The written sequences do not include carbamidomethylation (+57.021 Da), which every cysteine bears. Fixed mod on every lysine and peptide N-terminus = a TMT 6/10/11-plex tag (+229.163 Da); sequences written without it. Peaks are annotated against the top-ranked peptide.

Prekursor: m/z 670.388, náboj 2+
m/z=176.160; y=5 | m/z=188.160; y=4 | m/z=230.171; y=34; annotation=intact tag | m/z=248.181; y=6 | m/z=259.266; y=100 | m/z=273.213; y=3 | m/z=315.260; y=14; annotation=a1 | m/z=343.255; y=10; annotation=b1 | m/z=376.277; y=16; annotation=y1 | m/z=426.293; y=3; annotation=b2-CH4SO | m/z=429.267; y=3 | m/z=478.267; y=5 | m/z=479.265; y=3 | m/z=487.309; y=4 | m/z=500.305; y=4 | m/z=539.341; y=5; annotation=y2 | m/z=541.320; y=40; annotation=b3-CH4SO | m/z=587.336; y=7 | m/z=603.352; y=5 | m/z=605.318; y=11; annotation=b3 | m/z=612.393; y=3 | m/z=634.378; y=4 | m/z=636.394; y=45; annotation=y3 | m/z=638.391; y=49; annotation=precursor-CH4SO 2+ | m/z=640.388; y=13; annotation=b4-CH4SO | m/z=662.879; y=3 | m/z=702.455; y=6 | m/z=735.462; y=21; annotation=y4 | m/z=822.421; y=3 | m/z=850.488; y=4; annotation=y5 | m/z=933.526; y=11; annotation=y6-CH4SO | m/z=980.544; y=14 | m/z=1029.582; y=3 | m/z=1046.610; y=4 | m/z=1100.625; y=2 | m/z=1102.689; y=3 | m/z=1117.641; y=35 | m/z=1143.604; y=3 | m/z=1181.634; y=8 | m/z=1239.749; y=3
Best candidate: LM[+15.9949]DVPYK
Reliability: 99%
PTMs: oxidation on M2
Elemental formula: C56[13C]8H104N10[15N]2O16S
Matched intensity: 53%
Bonds covered: 6 of 6
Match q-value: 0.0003
Taxon: Bacillus subtilis
Residues the ladder does not order: none

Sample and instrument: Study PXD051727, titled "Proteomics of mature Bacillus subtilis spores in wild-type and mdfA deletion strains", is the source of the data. Sample source (organism): Bacillus subtilis PY79. Spores lysed in 8 M urea, reduced with TCEP, alkylated with chloroacetamide, digested with LysC and trypsin, C18 desalted, TMT10plex labelled, high-pH reversed-phase fractionated into 8 fractions; nano-UPLC C18 with Orbitrap Fusion Lumos HCD data-dependent acquisition. Sample conditions: strain: PY79; material: mature spores; extract: high pH reversed-phase peptide fraction; fraction: 4. For digestion, trypsin was used.